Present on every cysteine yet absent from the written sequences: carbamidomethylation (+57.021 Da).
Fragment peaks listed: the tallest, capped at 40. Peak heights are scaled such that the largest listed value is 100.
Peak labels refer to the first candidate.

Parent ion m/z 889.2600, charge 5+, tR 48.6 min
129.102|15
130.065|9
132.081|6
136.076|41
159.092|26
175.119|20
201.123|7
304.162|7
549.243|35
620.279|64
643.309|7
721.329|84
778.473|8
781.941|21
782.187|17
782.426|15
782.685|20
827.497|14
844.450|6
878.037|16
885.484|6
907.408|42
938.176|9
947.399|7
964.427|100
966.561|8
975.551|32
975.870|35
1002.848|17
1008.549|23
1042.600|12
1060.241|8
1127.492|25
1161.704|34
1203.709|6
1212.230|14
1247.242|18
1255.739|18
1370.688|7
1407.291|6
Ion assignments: 136.076 Imm-Y, 159.092 Imm-W, 175.119 y(1), 201.123 VT internal, 304.162 y(2), 549.243 y(4), 620.279 y(5), 721.329 y(6), 885.484 b(23)(3+), 907.408 y(7), 947.399 y(8)-NH3, 964.427 y(8), 1127.492 y(9)
Peptide candidates:
1. MKDILEKKVEKVVVSNRLVTSPCCIVTSTYGWTANMER, 60%
2. other, 40%
Precursor neutral mass: 4441.264 Da

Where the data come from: In terms of species, the sample is from Homo sapiens. Fragment ions were generated by HCD.